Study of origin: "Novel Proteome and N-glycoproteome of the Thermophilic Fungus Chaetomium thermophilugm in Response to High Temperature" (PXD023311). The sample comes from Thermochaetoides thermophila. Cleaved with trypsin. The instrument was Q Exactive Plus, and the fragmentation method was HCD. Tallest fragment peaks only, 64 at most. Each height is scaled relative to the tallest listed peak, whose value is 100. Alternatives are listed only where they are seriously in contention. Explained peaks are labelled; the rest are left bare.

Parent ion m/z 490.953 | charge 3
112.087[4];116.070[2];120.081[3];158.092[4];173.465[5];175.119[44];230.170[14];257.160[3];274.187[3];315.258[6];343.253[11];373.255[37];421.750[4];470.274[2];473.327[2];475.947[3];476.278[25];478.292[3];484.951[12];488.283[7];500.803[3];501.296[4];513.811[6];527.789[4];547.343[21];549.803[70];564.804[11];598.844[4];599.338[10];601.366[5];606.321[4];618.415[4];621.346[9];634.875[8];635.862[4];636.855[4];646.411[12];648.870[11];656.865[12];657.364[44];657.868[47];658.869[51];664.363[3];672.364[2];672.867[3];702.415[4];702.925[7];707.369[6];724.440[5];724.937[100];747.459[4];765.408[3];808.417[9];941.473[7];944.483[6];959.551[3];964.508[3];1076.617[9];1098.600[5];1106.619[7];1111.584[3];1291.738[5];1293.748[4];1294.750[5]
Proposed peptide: no confident match